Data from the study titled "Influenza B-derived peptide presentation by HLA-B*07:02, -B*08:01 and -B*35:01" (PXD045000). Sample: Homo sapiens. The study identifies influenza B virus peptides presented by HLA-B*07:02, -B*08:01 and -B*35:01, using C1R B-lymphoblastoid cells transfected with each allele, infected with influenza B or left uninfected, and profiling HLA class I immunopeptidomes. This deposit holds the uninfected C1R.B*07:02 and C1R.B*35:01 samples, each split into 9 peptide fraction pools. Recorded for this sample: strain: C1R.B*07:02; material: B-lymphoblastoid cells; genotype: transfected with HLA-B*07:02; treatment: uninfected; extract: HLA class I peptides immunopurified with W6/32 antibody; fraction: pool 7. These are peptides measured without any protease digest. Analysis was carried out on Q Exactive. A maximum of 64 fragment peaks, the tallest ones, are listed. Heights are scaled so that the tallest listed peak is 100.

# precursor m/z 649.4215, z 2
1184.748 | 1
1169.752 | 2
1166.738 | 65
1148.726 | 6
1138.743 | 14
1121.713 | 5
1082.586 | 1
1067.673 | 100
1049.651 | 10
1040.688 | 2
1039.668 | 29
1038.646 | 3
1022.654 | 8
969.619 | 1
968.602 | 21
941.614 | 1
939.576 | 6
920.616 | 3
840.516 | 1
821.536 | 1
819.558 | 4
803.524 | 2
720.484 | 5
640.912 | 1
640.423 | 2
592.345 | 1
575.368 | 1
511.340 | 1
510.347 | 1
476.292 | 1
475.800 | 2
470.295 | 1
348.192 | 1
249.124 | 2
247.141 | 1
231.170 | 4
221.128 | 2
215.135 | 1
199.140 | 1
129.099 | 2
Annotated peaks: {"y2": 231.170, "y10": 1169.752, "b4": 510.347, "b6": 720.484, "b7": 821.536, "b8": 968.602, "b9": 1067.673, "b10": 1166.738, "b7-H2O": 803.524, "b8-H2O++": 475.800, "b8-NH3++": 476.292, "b9-H2O": 1049.651, "b10-H2O": 1148.726, "a10": 1138.743, "p-H2O++": 640.423, "p-NH3++": 640.912, "internal TF-CO": 221.128, "internal TF": 249.124, "internal TFV": 348.192}
Candidate sequences: {"KPRKPITFVVL": "very high"}
PTMs: none; Error: +0.2 ppm; Bond coverage: 7 of 10; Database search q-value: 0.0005; Neutral mass: 1296.828 Da